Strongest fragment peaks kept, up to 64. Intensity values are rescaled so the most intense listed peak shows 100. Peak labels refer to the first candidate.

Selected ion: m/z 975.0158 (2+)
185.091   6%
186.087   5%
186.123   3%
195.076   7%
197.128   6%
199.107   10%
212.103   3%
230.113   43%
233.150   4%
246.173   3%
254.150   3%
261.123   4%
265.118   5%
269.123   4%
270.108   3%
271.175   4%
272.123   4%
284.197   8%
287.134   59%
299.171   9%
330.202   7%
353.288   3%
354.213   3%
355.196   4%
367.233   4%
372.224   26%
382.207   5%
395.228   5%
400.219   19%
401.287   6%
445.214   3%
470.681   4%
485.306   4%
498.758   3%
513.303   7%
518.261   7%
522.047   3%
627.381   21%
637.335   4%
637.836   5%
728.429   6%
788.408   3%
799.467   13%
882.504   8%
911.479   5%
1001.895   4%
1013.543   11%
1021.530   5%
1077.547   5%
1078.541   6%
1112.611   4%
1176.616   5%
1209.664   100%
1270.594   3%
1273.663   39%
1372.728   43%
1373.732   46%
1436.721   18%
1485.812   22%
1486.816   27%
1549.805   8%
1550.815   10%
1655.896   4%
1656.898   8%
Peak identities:
212.10,b2-H2O
230.11,b2
269.12,b3-H2O
270.11,b3-NH3
271.18,y2-NH3
284.20,internal GII
287.13,b3
299.17,internal QGI
372.22,a4
382.21,b4-H2O
400.22,b4
401.29,y3
485.31,a5
513.30,b5
627.38,y5
637.34,y11^2+
637.84,y11^2+ isotope
728.43,y6
799.47,y7
882.50,y8-CH4SO
1013.54,y9-CH4SO
1077.55,y9
1078.54,y9 isotope
1112.61,y10-CH4SO
1176.62,y10
1209.66,y11-CH4SO
1273.66,y11
1372.73,y12-CH4SO
1373.73,y12-CH4SO isotope
1436.72,y12
1485.81,y13-CH4SO
1486.82,y13-CH4SO isotope
1549.81,y13
1550.82,y13 isotope
Best hit: TQGIIYPVMM[Oxidation]ATPELIR
Certainty: about even, 55%
Lower-ranked matches: TQGIIYPVM[Oxidation]MATPELIR (about even, 45%)
The fragments leave the site open.
Source protein: Thiol:disulfide interchange protein, thioredoxin family protein (CT2233, Q8KAD0); Protein positions: 109-125; Organism: Chlorobaculum tepidum; Precursor neutral mass: 1948.017 Da

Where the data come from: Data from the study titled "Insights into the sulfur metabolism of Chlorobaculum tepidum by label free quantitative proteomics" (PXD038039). Sample: Chlorobaculum tepidum TLS. Recorded for this sample: material: whole cell lysate; time: 40 hours post incubation. The peptides result from digestion with trypsin. The technique used to fragment the peptides was HCD.